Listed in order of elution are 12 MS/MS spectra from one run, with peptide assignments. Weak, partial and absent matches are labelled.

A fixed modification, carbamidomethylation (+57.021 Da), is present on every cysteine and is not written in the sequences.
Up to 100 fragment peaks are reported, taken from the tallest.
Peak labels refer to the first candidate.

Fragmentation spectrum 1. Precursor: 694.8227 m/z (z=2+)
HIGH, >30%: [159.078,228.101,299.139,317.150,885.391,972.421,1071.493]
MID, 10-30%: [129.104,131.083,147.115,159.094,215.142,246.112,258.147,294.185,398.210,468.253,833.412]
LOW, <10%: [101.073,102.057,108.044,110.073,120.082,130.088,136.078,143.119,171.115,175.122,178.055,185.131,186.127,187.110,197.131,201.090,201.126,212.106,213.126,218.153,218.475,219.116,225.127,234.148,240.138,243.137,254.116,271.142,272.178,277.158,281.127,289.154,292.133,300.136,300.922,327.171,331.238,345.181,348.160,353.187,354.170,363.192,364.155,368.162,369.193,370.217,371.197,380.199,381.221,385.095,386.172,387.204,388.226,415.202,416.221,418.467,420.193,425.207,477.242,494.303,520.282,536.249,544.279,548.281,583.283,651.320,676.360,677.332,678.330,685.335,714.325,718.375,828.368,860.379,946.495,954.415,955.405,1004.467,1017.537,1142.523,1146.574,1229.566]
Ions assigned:
ion	m/z
y1 +K	147.115
y2 +F	294.185
y3 +S	381.221
y4 +S	468.253
y5 +D	583.283
y6 +M	714.325
y7 +N	828.368
y8 +G	885.391
y9 +S	972.421
y10 +V	1071.493
y10^2+	536.249
y11 +A	1142.523
y12 +S	1229.566
b2 +SA	159.078
b3 +S	246.112
b4 +A	317.150
b5 +V	416.221
y1-H2O	129.104
y1-NH3	130.088
y2-NH3	277.158
y9-H2O	954.415
y9-NH3	955.405
b3-H2O	228.101
b4-H2O	299.139
b5-H2O	398.210
a2	131.083
a4	289.154
a5	388.226
AV-CO internal	143.119
AV internal	171.115
VS internal	187.110
SAV-H2O internal	240.138
SAV internal	258.147
SAVS internal	345.181
immonium F	120.082
Proposed peptide: SASAVSGNMDSSFK selected as M+1 - almost certain, 99%

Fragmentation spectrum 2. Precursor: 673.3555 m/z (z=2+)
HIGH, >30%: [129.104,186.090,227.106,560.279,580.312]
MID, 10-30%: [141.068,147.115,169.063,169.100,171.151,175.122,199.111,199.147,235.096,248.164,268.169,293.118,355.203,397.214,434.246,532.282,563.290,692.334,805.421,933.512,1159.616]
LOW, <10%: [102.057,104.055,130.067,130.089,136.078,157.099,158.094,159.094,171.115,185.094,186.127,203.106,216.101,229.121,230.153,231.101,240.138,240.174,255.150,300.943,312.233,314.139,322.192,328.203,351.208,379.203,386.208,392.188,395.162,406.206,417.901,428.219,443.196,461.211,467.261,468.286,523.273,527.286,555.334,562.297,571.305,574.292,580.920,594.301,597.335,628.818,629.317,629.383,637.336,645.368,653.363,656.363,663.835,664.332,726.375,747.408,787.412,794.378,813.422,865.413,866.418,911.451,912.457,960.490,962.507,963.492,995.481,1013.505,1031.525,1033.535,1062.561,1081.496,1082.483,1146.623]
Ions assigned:
ion	m/z
y1 +K	147.115
y2 +T	248.164
y3 +W	434.246
y4 +E	563.290
y5 +E	692.334
y6 +L	805.421
y7 +K	933.512
y7^2+	467.261
y8 +E	1062.561
y9 +P	1159.616
y9^2+	580.312
y10^2+ +N	637.336
b2 +AN	186.090
y1-H2O	129.104
y1-NH3	130.089
y2-H2O	230.153
y6-H2O	787.412
y8-NH3^2+	523.273
y9-H2O^2+	571.305
y10-NH3^2+	628.818
b2-NH3	169.063
b4-NH3	395.162
a2	158.094
a3	255.150
PE-CO internal	199.111
PE internal	227.106
PEK internal	355.203
PEKL internal	468.286
PEKLE internal	597.335
PEKLEE internal	726.375
immonium E	102.057
immonium W	159.094
y10-NH3^2+ iso1	629.317
Proposed peptide: ANPEKLEEWTK selected as M+1 - almost certain, 99%

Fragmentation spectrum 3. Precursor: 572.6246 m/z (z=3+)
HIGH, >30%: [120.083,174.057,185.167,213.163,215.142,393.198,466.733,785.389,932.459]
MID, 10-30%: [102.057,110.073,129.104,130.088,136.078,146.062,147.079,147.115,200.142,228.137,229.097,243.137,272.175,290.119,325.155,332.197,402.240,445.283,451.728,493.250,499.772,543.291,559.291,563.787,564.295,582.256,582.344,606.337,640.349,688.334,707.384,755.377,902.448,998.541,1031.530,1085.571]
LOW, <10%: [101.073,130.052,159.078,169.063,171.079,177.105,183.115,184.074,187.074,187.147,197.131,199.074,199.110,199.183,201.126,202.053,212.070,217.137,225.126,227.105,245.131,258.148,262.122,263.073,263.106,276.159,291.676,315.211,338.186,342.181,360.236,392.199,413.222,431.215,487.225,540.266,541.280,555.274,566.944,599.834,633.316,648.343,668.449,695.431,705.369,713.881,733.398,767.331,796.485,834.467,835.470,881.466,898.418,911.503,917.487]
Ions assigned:
ion	m/z
y1 +K	147.115
y3 +GQ	332.197
y4 +I	445.283
y5 +H	582.344
y5^2+	291.676
y6 +I	695.431
y7 +T	796.485
y8 +D	911.503
y9 +S	998.541
y9^2+	499.772
y10 +S	1085.571
y10^2+	543.291
y11^2+ +L	599.834
y13^2+ +NN	713.881
b2 +AW(diox)	290.119
y1-H2O	129.104
y1-NH3	130.088
y2-NH3	258.148
y12-NH3^2+	648.343
y13-NH3^2+	705.369
a2	262.122
precursor-NH3^3+	566.944
immonium Q	101.073
immonium H	110.073
Proposed peptide: AW(diox)NNLSSDTIHIGQK - highly likely, 90%

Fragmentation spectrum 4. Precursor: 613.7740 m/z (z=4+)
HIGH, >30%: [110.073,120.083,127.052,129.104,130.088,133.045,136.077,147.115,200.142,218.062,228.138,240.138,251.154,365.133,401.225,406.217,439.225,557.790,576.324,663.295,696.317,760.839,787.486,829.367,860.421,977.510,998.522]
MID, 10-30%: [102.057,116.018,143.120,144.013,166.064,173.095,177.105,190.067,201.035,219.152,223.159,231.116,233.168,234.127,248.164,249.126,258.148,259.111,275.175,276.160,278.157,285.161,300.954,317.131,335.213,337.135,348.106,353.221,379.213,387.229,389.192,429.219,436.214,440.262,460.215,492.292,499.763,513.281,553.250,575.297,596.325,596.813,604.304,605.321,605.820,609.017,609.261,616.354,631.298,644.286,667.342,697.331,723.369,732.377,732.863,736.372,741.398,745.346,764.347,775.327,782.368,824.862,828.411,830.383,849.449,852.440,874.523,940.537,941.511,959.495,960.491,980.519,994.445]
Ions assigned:
ion	m/z
y1 +K	147.115
y2 +E	276.160
y3 +Y	439.225
y5 +LD	667.342
y6 +D	782.368
y7^2+ +H	460.215
y10^2+ +LND	631.298
y13^2+ +GSD	760.839
y14^2+ +H	829.367
y14^3+	553.250
y16^3+ +CI	644.286
y17^2+ +G	994.445
y17^3+	663.295
y18^3+ +V	696.317
y19^3+ +F	745.346
y20^3+ +G	764.347
b2 +CG	218.062
b3 +F	365.133
y1-H2O	129.104
y1-NH3	130.088
y2-H2O	258.148
a1	133.045
a2	190.067
a3	337.135
precursor-H2O^4+	609.017
precursor-NH3^4+	609.261
VGC internal	317.131
immonium E	102.057
immonium H	110.073
immonium F	120.083
immonium Y	136.077
Proposed peptide: CGFVGCIHGSDLNDHDLDYEK selected as M+1 - almost certain, 99%

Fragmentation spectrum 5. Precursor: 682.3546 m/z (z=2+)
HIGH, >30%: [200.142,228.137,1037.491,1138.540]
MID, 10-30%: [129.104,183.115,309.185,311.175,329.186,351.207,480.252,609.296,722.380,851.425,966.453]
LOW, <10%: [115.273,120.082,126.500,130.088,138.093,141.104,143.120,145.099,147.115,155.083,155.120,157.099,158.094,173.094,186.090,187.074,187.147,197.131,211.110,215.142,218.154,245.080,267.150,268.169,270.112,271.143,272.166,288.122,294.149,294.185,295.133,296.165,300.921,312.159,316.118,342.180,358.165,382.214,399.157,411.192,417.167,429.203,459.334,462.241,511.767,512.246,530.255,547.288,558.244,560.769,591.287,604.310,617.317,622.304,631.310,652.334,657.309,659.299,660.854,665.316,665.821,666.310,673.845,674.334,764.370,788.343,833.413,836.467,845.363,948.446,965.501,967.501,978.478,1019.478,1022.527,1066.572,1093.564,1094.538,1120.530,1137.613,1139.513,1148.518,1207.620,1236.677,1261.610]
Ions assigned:
ion	m/z
y1 +K	147.115
y2 +A	218.154
y4 +KL	459.334
y7 +DFD	836.467
y8 +E	965.501
y9 +G	1022.527
y9^2+	511.767
y10 +A	1093.564
y10^2+	547.288
y11 +N	1207.620
y11^2+	604.310
b1 +(carb)-I	157.099
b2 +N	271.143
b3 +A	342.180
b11^2+	609.296
y1-NH3	130.088
y2-H2O	200.142
a1	129.104
precursor-NH3^2+	673.845
immonium F	120.082
Proposed peptide: (carb)-INAGEDFDKLAK - about even, 40%

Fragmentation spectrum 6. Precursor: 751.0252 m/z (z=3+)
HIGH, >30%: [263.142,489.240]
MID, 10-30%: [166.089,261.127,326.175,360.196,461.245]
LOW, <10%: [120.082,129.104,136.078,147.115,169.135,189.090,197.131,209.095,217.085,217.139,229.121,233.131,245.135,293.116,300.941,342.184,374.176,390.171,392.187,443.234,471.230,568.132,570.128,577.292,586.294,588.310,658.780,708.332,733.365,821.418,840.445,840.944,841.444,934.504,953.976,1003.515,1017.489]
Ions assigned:
ion	m/z
y1 +K	147.115
y5	577.292
y6 +M	708.332
y7 +I	821.418
y8 +I	934.504
y18^2+	1017.489
b2 +SE	217.085
b12^2+	658.780
y1-H2O	129.104
a2	189.090
Proposed peptide: SEGSISHIECDTIIMDDLSK selected as M+1 - highly likely, 90%

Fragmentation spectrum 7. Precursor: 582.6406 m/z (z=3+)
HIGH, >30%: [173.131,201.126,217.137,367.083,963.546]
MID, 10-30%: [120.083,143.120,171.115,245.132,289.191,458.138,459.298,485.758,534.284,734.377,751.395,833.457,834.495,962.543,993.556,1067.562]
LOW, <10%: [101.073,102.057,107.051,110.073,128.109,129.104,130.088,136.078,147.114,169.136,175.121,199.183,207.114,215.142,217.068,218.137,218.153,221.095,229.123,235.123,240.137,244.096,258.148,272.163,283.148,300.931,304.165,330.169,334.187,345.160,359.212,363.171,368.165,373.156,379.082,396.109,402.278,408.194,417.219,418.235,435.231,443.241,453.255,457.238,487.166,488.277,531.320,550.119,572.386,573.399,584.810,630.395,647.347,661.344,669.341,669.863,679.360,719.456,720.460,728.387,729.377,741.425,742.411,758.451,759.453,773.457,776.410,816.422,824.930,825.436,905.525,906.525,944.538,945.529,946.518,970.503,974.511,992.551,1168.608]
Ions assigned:
ion	m/z
y1 +R	175.121
y2 +E	304.165
y5 +TLE	647.347
y6 +S	734.377
y8 +HV	970.503
y8^2+	485.758
y9 +P	1067.562
y9^2+	534.284
y10 +T	1168.608
y10^2+	584.810
y12^2+ +GI	669.863
y13^2+ +Y	751.395
y14^2+ +F	824.930
b2 +PF	245.132
b3 +Y	408.194
b6 +GIT	679.360
b7 +P	776.410
b8^2+ +H	457.238
y7-NH3	816.422
b6-H2O	661.344
a2	217.137
GIT internal	272.163
FYG internal	368.165
YGIT internal	435.231
immonium E	102.057
immonium H	110.073
immonium F	120.083
immonium Y	136.078
y14^2+ iso1	825.436
Proposed peptide: PFYGITPHVSTLEER - almost certain, 99%

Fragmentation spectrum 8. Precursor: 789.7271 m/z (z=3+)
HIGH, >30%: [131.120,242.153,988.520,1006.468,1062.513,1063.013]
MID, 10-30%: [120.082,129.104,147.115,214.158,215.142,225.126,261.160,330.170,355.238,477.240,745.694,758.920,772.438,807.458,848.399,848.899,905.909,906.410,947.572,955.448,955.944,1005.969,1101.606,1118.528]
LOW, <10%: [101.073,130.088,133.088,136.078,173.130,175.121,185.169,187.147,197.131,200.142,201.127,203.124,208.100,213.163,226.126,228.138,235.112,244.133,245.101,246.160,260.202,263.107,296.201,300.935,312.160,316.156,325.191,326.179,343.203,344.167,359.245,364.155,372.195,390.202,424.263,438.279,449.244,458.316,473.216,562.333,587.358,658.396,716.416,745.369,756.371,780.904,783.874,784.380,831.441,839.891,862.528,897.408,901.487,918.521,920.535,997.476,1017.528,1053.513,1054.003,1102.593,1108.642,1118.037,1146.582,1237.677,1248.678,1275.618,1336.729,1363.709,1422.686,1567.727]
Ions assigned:
ion	m/z
y1 +K	147.115
y2 +N	261.160
y3 +E	390.202
y6 +RGI	716.416
y7 +D	831.441
y8 +W	1017.528
y9 +E	1146.582
y10 +E	1275.618
y11 +F	1422.686
y13^2+ +GS	783.874
y14^2+ +E	848.399
y15^2+ +D	905.909
y16^2+ +V	955.448
y17^2+ +T	1005.969
y18^2+ +L	1062.513
b2 +IQ	242.153
b3 +L	355.238
y1-H2O	129.104
y1-NH3	130.088
y2-NH3	244.133
y3-H2O	372.195
y14-NH3^2+	839.891
y15-NH3^2+	897.408
y18-H2O^2+	1053.513
y18-NH3^2+	1054.003
y19-NH3^2+	1118.037
b2-NH3	225.126
b4-H2O	438.279
a2	214.158
TVD internal	316.156
QLT-H2O internal	325.191
QLT internal	343.203
SFE internal	364.155
immonium Q	101.073
immonium F	120.082
y13^2+ iso1	784.380
y14^2+ iso1	848.899
y15^2+ iso1	906.410
y16^2+ iso1	955.944
y17^2+ iso1	1006.468
y18^2+ iso1	1063.013
Proposed peptide: IQLTVDEGSFEEWDRGIENK selected as M+2 - almost certain, 99%

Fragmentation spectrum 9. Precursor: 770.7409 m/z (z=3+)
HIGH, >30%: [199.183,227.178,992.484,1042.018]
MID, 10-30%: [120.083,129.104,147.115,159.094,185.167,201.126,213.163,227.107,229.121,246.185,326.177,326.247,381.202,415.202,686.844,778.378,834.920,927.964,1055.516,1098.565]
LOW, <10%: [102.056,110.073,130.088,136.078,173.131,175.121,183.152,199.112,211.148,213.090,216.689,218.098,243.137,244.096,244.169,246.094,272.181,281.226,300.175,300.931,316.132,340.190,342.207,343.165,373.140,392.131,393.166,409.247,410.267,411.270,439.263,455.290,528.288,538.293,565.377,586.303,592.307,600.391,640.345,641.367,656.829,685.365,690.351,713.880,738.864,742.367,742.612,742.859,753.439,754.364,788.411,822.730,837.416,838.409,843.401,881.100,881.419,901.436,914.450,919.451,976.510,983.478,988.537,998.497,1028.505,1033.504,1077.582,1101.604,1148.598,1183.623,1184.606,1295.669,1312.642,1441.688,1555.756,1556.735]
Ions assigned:
ion	m/z
y1 +K	147.115
y2 +V	246.185
y3 +Y	409.247
y4 +E	538.293
y6 +SE	754.364
y7 +F	901.436
y8 +P	998.497
y9 +G	1055.516
y10 +K	1183.623
y10^2+	592.307
y11 +E	1312.642
y11^2+	656.829
y12 +E	1441.688
y13 +N	1555.756
y13^2+	778.378
y14^2+ +I	834.920
y15^2+ +W	927.964
y16^2+ +E	992.484
y17^2+ +V	1042.018
y18^2+ +L	1098.565
b2 +IL	227.178
b3 +V	326.247
b4 +E	455.290
b5 +W	641.367
y1-H2O	129.104
y1-NH3	130.088
y15-NH3^2+	919.451
y16-H2O^2+	983.478
y17-NH3^2+	1033.504
a2	199.183
LV-CO internal	185.167
VE-CO internal	201.126
LV internal	213.163
VE internal	229.121
NE internal	244.096
WI-CO internal	272.181
WI internal	300.175
EW internal	316.132
LVE internal	342.207
NEE internal	373.140
VEW internal	415.202
LVEW internal	528.288
immonium E	102.056
immonium F	120.083
immonium Y	136.078
immonium W	159.094
Proposed peptide: ILVEWINEEKGPFSEEYVK selected as M+1 - almost certain, 99%

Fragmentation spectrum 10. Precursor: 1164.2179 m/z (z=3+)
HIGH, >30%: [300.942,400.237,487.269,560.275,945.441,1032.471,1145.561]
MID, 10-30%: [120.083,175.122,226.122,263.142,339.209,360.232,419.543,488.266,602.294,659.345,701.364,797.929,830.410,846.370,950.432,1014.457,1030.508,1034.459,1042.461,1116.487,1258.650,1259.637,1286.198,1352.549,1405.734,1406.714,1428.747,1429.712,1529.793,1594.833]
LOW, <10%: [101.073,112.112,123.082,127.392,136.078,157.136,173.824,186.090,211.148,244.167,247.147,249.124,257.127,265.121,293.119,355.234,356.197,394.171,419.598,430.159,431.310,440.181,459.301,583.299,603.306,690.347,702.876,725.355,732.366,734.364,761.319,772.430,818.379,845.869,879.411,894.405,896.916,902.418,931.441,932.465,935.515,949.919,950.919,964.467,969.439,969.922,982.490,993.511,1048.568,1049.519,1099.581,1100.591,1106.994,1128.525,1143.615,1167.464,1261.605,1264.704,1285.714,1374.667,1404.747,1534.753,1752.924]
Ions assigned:
ion	m/z
y1 +R	175.122
y3 +PQ	400.237
y4 +S	487.269
y5 +D	602.294
y6 +V	701.364
y7 +E	830.410
y8 +D	945.441
y9 +S	1032.471
y10 +L	1145.561
y11 +I	1258.650
y12 +F	1405.734
y13 +E	1534.753
b3 +GGA	186.090
b13	1352.549
b16^2+ +PLQ	845.869
b19^2+ +TYE	1042.461
y9-H2O	1014.457
y10-NH3	1128.525
b8-H2O	761.319
b18-NH3^2+	969.439
b20-H2O^2+	1106.994
PL internal	211.148
PQ internal	226.122
TY internal	265.121
YE internal	293.119
PLQ internal	339.209
PLQTYE internal	732.366
immonium Q	101.073
immonium F	120.083
immonium Y	136.078
b16^2+ iso1	846.370
Proposed peptide: GGAPSMMFDSHFSPLQTYEFILSDEVDSPQR selected as M+2 - almost certain, 98%

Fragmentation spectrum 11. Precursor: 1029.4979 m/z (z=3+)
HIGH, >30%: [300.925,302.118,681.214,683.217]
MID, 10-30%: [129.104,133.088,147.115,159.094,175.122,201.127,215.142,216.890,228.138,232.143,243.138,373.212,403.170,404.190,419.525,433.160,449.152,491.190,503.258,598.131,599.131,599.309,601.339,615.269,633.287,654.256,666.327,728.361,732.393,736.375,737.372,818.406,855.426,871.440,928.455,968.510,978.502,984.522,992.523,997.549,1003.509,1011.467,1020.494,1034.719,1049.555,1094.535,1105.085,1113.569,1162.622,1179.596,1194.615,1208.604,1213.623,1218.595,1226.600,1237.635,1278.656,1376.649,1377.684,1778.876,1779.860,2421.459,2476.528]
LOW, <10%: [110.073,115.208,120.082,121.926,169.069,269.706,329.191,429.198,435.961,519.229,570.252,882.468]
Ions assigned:
ion	m/z
y1 +K	147.115
y3 +PE	373.212
y5 +PE	599.309
y6 +H	736.375
y8 +EI	978.502
y10 +MV	1208.604
y15^2+	818.406
b2 +WD	302.118
b3 +M	433.160
b5 +VT	633.287
y1-H2O	129.104
b5-H2O	615.269
immonium H	110.073
immonium W	159.094
y6 iso1	737.372
Proposed peptide: WDMVTPMAM(ox)AGVAAGADALMVEIHPEPEK selected as M+3 - about even, 45% or WDMVTPM(ox)AMAGVAAGADALMVEIHPEPEK selected as M+3 - about even, 40%

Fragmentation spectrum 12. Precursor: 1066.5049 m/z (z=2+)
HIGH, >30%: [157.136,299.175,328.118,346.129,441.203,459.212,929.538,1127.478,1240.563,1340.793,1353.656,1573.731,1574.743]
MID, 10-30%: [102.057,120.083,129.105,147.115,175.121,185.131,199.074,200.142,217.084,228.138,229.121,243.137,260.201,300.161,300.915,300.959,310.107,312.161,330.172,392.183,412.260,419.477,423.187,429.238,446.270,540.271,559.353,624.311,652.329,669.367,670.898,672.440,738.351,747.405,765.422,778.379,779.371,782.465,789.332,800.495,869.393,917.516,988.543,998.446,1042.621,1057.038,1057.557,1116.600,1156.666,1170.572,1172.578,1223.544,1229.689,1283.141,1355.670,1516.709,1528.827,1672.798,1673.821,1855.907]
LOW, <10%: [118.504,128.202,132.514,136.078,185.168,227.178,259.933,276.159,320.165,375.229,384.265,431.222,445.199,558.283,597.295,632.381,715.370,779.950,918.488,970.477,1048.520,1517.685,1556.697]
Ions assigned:
ion	m/z
y1 +K	147.115
y2 +E	276.159
y5 +SNF	624.311
y6 +N	738.351
y7 +M	869.393
y8 +E	998.446
y9 +E	1127.478
y10 +I	1240.563
y11 +L	1353.656
y12 +Y	1516.709
y13 +G	1573.731
y14 +V	1672.798
b2 +ES	217.084
b3 +E	346.129
b4 +L	459.212
b5 +V	558.283
b7 +GY	778.379
y1-H2O	129.105
y10-NH3	1223.544
y13-NH3	1556.697
b2-H2O	199.074
b3-H2O	328.118
b4-H2O	441.203
b5-H2O	540.271
b6-H2O	597.295
a1	102.057
a4	431.222
SEL-H2O internal	312.161
VGY internal	320.165
SEL internal	330.172
SELV internal	429.238
immonium F	120.083
immonium Y	136.078
y13 iso1	1574.743
Proposed peptide: ESELVGYLIEEMNSNFEK selected as M+1 - highly likely, 90%

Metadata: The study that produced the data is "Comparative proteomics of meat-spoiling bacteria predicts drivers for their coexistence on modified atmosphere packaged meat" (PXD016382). Experimental condition: material: bacterial cells; medium: meat simulation medium; time: exponential growth phase. The digesting enzyme was trypsin. Precursors were fragmented using HCD; instrument: Q Exactive HF-X.